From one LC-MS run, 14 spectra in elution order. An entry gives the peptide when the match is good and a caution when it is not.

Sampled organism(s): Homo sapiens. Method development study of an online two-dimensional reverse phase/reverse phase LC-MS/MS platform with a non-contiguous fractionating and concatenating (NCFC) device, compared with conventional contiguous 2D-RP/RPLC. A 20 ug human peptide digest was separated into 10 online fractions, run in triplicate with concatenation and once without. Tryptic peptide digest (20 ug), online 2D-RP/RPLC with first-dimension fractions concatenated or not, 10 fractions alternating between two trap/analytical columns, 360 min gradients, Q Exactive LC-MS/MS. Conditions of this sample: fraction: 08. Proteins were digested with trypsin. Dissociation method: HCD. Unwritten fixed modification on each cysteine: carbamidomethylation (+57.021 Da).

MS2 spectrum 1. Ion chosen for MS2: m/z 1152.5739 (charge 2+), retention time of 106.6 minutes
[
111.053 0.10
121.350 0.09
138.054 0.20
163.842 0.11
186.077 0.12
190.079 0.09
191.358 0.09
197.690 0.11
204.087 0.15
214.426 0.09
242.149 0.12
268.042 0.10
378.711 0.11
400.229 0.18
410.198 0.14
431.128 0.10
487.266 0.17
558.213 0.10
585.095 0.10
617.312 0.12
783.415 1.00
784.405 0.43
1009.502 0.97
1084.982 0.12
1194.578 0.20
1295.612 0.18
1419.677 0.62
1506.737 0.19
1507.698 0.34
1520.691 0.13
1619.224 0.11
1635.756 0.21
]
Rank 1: LQQGAGLESPQGQPEPGAASPQR via the M+1 peak
ID confidence: probable, 90%
Calculated mass: 2302.1302 Da; Matched intensity: 55%; Bonds covered: 9 of 22; From protein: Coiled-coil domain-containing protein 86 (CCDC86, Q9H6F5); Location: 72-94
Assigned peaks: 783.415 is y8, 1009.502 is y10, 1419.677 is y14, 1635.756 is y16, 1194.578 is y12, 1506.737 is y15, 400.229 is y3, 487.266 is y4, 410.198 is b4-NH3, 242.149 is b2

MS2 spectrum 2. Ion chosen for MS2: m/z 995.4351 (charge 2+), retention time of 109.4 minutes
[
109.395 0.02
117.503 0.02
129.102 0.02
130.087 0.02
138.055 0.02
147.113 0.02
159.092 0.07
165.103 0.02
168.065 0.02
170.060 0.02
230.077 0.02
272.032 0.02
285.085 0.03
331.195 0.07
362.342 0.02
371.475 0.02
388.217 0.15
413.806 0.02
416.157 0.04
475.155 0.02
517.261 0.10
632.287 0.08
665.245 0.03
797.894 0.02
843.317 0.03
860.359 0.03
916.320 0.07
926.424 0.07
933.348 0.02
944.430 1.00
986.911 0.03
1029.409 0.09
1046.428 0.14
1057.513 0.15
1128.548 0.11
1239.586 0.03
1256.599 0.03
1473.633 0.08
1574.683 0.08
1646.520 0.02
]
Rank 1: WN[+0.9840]NTGCQALPSQDEGPSK
ID confidence: probable, 85%
Close rivals: WNN[+0.9840]TGCQALPSQDEGPSK [outside chance, 15%]
The doubt is over which residue is modified.
Calculated mass: 1988.8534 Da; Matched intensity: 86%; Bonds covered: 10 of 17; From protein: Polymeric immunoglobulin receptor (PIGR, P01833); Location: 498-515
Assigned peaks, taking the likeliest candidate: 944.430 is y9, 1057.513 is y10, 388.217 is y4, 1046.428 is b9, 1128.548 is y11, 517.261 is y5, 1029.409 is b9-NH3, 1574.683 is y15, 632.287 is y6, 916.320 is b8-NH3, 926.424 is y9-H2O, 159.092 is imm. W, 331.195 is y3, 416.157 is b3, 1256.599 is y12, 986.911 is prec-NH3^2, 1239.586 is y12-NH3, 285.085 is b2-NH3, 147.113 is y1, 129.102 is y1-H2O, 230.077 is int. N[+0.9840]N, 933.348 is b8, 130.087 is y1-NH3

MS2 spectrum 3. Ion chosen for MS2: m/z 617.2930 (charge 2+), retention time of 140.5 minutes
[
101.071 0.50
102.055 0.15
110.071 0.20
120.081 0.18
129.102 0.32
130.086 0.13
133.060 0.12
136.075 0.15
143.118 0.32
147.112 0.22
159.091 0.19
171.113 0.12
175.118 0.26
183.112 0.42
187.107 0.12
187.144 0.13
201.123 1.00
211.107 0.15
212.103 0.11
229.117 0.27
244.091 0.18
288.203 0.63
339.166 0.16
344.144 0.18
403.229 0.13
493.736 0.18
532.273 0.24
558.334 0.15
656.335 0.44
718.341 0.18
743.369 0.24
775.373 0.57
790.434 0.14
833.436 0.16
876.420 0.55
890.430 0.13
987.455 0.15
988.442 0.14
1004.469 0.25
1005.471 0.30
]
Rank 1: EVQ[+0.9840]TGWEDLR
ID confidence: probable, 90%
Close rivals: EVQTGWEDLR via the M+1 peak [outside chance, 10%]
Either deamidation, or the instrument picked a heavier isotope.
Calculated mass: 1232.5673 Da; Matched intensity: 47%; Bonds covered: 7 of 9; From protein: Spectrin beta chain, non-erythrocytic 2 (SPTBN2, O15020); Location: 1042-1051
Assigned peaks, taking the likeliest candidate: 201.123 is a2, 288.203 is y2, 775.373 is y6, 876.420 is y7, 1005.471 is y8, 229.117 is b2, 175.118 is y1, 532.273 is y4, 159.091 is imm. W, 987.455 is y8-H2O, 211.107 is b2-H2O, 102.055 is a1, 988.442 is y8-NH3, 403.229 is y3

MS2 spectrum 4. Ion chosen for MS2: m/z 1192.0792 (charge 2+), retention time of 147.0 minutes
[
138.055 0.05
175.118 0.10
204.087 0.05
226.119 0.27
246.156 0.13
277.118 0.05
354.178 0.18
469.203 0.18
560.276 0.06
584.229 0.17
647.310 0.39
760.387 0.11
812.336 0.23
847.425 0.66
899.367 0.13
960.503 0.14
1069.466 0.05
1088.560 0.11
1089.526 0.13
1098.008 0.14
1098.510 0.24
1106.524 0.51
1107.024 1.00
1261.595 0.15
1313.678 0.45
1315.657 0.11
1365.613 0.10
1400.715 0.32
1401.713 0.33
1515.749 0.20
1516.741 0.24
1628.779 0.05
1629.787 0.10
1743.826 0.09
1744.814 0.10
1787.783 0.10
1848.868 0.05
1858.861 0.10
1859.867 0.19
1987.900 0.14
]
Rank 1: VAPQQDDLDSPQQISISNAEAR via the M+1 peak
ID confidence: probable, 85%
Calculated mass: 2381.1459 Da; Matched intensity: 81%; Bonds covered: 14 of 21; From protein: Laminin subunit alpha-2 (LAMA2, P24043); Location: 554-575
Assigned peaks: 1107.024 is y20^2 isotope, 847.425 is y8, 1106.524 is y20^2, 1313.678 is y12, 647.310 is y6, 1401.713 is y13 isotope, 1400.715 is y13, 226.119 is int. PQ, 1516.741 is y14 isotope, 1098.510 is y20-NH3^2 isotope, 1515.749 is y14, 1859.867 is y17 isotope, 469.203 is int. PQQD, 354.178 is int. PQQ, 584.229 is int. PQQDD, 1098.008 is y20-NH3^2, 960.503 is y9, 246.156 is y2, 760.387 is y7, 1088.560 is y10, 1858.861 is y17, 175.118 is y1, 1743.826 is y16, 560.276 is y5, 1069.466 is b10

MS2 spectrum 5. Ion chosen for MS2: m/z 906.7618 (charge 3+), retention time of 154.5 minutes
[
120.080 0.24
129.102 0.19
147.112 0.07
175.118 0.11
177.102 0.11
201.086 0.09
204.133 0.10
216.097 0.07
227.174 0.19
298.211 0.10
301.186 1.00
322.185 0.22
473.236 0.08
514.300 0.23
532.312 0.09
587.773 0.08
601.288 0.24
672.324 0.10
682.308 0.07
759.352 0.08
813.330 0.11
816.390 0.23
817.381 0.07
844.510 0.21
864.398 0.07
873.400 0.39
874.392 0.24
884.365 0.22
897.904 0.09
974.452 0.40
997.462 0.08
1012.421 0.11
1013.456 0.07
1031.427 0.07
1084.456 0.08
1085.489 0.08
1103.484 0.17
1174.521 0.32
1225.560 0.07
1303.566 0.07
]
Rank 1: LLASFPSAGEQGGEAGAAETGGSAGAGDPGK via the M+1 peak
ID confidence: probable, 90%
Calculated mass: 2716.2576 Da; Matched intensity: 70%; Bonds covered: 15 of 30; From protein: Transforming acidic coiled-coil-containing protein 2 (TACC2, O95359); Location: 1113-1143
Assigned peaks: 301.186 is y3, 974.452 is y12, 873.400 is y11, 1174.521 is y14, 120.080 is imm. F, 601.288 is y7, 514.300 is b5-H2O, 816.390 is y10, 227.174 is b2, 129.102 is y1-H2O, 1103.484 is y13, 204.133 is y2, 298.211 is b3, 672.324 is y8, 201.086 is int. EA, 532.312 is b5, 1085.489 is y13-H2O, 759.352 is y9, 1084.456 is y26-H2O^2, 473.236 is y5, 587.773 is y14^2, 216.097 is int. SAG, 147.112 is y1

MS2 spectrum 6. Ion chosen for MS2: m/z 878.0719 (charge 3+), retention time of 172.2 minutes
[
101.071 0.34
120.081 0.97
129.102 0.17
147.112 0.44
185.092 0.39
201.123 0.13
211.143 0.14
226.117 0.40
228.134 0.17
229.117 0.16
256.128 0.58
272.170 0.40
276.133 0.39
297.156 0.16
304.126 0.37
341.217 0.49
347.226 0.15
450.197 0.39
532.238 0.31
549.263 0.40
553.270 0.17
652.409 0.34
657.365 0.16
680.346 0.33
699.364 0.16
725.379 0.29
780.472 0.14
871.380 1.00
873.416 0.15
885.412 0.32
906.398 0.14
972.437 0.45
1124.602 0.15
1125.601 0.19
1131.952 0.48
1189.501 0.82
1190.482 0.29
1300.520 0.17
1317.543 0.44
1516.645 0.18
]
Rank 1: SSFQVLNNPQAQQGCSCGSSFSIK via the M+1 peak
ID confidence: probable, 90%
Calculated mass: 2630.1853 Da; Matched intensity: 70%; Bonds covered: 11 of 23; From protein: Iron-sulfur cluster assembly 2 homolog, mitochondrial (ISCA2, Q86U28); Location: 130-153
Assigned peaks: 871.380 is y16^2, 120.081 is imm. F, 1189.501 is y11, 341.217 is int. QVL, 972.437 is y9, 147.112 is y1, 1317.543 is y12, 549.263 is b5, 226.117 is int. PQ, 450.197 is b4, 276.133 is int. FQ, 304.126 is b3-H2O, 101.071 is imm. Q, 885.412 is y8, 532.238 is b5-NH3, 725.379 is y7, 1516.645 is y14, 129.102 is y1-H2O, 1300.520 is y12-NH3, 553.270 is int. PQAQQ, 228.134 is int. QV, 297.156 is int. PQA, 873.416 is b8-NH3, 347.226 is y3, 201.123 is int. SI

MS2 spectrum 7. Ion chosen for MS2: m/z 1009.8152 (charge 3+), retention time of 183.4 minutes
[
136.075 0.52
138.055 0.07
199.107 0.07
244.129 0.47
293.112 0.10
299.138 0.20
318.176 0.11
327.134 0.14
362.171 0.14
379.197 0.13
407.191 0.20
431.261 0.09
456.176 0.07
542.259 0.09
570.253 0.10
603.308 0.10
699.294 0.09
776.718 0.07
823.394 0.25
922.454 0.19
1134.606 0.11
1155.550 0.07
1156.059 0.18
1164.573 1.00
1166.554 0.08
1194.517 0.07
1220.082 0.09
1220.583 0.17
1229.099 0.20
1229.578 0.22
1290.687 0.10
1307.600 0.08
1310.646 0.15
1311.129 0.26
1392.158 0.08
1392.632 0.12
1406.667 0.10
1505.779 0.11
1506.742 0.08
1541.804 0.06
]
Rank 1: SGVYYEPSCTQNVNHGVLVVGYGDLNGK via the M+1 peak
ID confidence: probable, 90%
Calculated mass: 3025.4240 Da; Matched intensity: 74%; Bonds covered: 12 of 27; From protein: Cathepsin S (CTSS, P25774); Location: 264-291
Assigned peaks: 1164.573 is y22^2, 136.075 is imm. Y, 244.129 is b3, 823.394 is y8, 407.191 is b4, 1229.099 is y23^2, 299.138 is int. YY-CO, 922.454 is y9, 1156.059 is y22-NH3^2, 1220.583 is y23-NH3^2, 327.134 is int. YY, 379.197 is a4, 318.176 is y3, 1134.606 is y11, 570.253 is b5, 603.308 is y6, 1290.687 is y13, 293.112 is int. YE, 431.261 is y4, 1220.082 is y23-H2O^2, 699.294 is b6, 542.259 is a5, 1392.158 is y25^2, 456.176 is int. YYE, 1541.804 is y15

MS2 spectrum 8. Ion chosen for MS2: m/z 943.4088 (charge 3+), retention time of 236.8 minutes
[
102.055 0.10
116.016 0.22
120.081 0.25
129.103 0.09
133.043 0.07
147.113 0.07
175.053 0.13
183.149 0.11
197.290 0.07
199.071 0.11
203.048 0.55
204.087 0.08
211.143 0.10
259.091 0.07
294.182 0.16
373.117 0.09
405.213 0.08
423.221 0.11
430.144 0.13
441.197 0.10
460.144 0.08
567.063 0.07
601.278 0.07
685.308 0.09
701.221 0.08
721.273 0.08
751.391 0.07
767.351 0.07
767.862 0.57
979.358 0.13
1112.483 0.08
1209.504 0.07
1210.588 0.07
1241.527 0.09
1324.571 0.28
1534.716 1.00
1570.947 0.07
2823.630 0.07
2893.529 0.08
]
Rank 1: [+42.0106]-CSTSGCDLEEIPLDDDDLNTIEFK
ID confidence: probable, 90%
Calculated mass: 2827.2052 Da; Matched intensity: 70%; Bonds covered: 7 of 23; From protein: Apoptosis facilitator Bcl-2-like protein 14 (BCL2L14, Q9BZR8); Location: 2-25
Assigned peaks: 1534.716 is y13, 767.862 is y13^2, 203.048 is b1, 1324.571 is y11, 120.081 is imm. F, 294.182 is y2, 175.053 is a1, 423.221 is y3, 183.149 is int. IP-CO, 211.143 is int. IP, 441.197 is int. PLDD, 102.055 is imm. E, 129.103 is y1-H2O, 373.117 is b3-H2O, 460.144 is b4-H2O, 405.213 is y3-H2O, 259.091 is int. EE, 751.391 is y6, 133.043 is imm. C(cam), 147.113 is y1

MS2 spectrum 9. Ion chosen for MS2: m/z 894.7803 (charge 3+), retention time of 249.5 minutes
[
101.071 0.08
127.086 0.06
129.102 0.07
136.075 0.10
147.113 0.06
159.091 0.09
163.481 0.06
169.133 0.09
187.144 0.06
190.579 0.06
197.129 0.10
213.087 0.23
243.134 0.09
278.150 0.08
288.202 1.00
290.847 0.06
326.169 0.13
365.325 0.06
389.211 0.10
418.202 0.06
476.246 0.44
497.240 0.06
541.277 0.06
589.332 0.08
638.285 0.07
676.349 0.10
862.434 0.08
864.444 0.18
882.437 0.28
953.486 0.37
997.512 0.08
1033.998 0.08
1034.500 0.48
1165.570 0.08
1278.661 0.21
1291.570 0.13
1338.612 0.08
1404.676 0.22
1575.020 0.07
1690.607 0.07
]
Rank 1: GPPTTSDLLAPDLLEQGDWSLSQNK
ID confidence: probable, 90%
Calculated mass: 2681.3184 Da; Matched intensity: 56%; Bonds covered: 10 of 24; From protein: Proprotein convertase subtilisin/kexin type 7 (PCSK7, Q16549); Location: 740-764
Assigned peaks: 1034.500 is y9, 476.246 is y4, 953.486 is b10, 213.087 is int. PD, 1404.676 is y12, 1278.661 is b13, 864.444 is b9-H2O, 326.169 is int. PDL, 1291.570 is y11, 389.211 is y3, 159.091 is imm. W, 243.134 is int. LE, 862.434 is y7, 101.071 is imm. Q, 1165.570 is b12, 589.332 is y5, 129.102 is y1-H2O, 638.285 is b7-H2O, 127.086 is a2, 147.113 is y1

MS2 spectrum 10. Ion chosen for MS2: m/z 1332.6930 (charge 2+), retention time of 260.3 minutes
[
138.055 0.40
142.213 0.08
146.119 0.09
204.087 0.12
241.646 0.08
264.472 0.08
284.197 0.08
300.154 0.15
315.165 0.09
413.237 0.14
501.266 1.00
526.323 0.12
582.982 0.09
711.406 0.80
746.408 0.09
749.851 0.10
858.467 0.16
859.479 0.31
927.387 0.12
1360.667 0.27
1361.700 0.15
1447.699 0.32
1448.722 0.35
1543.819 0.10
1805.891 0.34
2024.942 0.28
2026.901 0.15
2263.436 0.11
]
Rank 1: LEGLLLGYGSNVSPNQYFPLPAEGK via the M+1 peak
ID confidence: probable, 90%
Calculated mass: 2662.3643 Da; Matched intensity: 66%; Bonds covered: 10 of 24; From protein: Target of Nesh-SH3 (ABI3BP, Q7Z7G0); Location: 56-80
Assigned peaks: 501.266 is y5, 711.406 is y7, 1805.891 is b17, 1447.699 is y13, 859.479 is b8, 2024.942 is y19, 1360.667 is y12, 858.467 is y8, 300.154 is b3, 413.237 is b4, 526.323 is b5, 315.165 is y3-H2O, 284.197 is int. GLL

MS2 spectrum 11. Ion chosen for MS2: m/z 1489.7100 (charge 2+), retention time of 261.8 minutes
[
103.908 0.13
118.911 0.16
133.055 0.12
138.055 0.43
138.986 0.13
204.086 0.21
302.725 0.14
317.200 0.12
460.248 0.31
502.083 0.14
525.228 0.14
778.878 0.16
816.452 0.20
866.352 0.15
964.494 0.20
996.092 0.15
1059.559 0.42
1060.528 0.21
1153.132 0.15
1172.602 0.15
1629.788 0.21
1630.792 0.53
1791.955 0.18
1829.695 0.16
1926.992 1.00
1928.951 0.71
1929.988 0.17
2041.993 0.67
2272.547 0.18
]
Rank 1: EGDVAACYANPSLAQEELGWTAALGLDR via the M+1 peak
ID confidence: uncertain, 55%
Assigned peaks: 1926.992 is y18, 1059.559 is y10, 460.248 is y4, 816.452 is y8, 525.228 is b6-H2O

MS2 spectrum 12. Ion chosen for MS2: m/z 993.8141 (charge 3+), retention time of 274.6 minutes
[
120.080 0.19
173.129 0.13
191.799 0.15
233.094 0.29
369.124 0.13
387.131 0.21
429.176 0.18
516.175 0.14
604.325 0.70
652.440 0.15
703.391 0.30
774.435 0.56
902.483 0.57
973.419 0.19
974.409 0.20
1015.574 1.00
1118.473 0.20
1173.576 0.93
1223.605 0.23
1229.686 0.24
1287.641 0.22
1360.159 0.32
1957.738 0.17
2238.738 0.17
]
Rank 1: EMGSEVSEDSEEKDVVNVLQAVGESLAK via the M+1 peak
ID confidence: probable, 90%
Calculated mass: 2977.4074 Da; Matched intensity: 67%; Bonds covered: 7 of 27; From protein: GRIP and coiled-coil domain-containing protein 2 (GCC2, Q8IWJ2); Location: 765-792
Assigned peaks: 1015.574 is y10, 1173.576 is y22^2, 604.325 is y6, 902.483 is y9, 774.435 is y8, 703.391 is y7, 233.094 is a2, 1287.641 is y24^2, 387.131 is b4-H2O, 973.419 is b18-H2O^2, 516.175 is b5-H2O

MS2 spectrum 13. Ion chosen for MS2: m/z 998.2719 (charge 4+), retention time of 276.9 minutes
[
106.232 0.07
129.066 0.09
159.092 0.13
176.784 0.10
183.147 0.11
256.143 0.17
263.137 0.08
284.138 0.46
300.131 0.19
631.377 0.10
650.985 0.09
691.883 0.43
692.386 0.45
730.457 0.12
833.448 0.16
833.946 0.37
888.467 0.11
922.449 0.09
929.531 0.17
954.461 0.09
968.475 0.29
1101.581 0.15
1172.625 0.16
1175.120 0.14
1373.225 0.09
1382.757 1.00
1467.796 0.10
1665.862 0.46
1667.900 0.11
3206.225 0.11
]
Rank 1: GAGNPQASTLALQSNITQCLLGQPWPLNEAQVQASVVK via the M+1 peak
ID confidence: uncertain, 60%
Assigned peaks: 1382.757 is y13, 284.138 is int. PW, 692.386 is y13^2 isotope, 691.883 is y13^2, 833.946 is y15^2 isotope, 968.475 is b11, 300.131 is b4, 256.143 is int. PW-CO, 929.531 is y9, 1172.625 is y11, 833.448 is y15^2, 159.092 is imm. W, 888.467 is y16-H2O^2, 631.377 is y6, 129.066 is b2

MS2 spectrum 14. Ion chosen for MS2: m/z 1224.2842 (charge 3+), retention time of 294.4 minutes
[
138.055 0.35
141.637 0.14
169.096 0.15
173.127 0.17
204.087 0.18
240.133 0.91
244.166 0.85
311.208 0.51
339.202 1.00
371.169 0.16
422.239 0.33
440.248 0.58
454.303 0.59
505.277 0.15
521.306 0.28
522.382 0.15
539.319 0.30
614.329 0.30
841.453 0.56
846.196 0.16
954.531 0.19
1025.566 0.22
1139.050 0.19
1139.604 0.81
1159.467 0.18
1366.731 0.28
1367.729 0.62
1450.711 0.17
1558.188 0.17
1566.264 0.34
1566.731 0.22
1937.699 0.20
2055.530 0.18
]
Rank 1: TVPAAVPGICFLSGGMSEEDATLNLNAINLCPLPK via the M+1 peak
ID confidence: probable, 85%
Calculated mass: 3668.8252 Da; Matched intensity: 75%; Bonds covered: 10 of 34; From protein: Fructose-bisphosphate aldolase B (ALDOB, P05062); Location: 260-294
Assigned peaks: 339.202 is int. VPAA, 240.133 is int. PAA, 244.166 is y2, 1139.604 is y10, 1367.729 is y12 isotope, 454.303 is y4, 440.248 is b5, 841.453 is y7, 1566.264 is y29^2, 422.239 is b5-H2O, 614.329 is y5, 539.319 is b6, 521.306 is b6-H2O, 1366.731 is y12, 1025.566 is y9, 954.531 is y8, 173.127 is a2, 371.169 is int. LCP, 169.096 is int. PA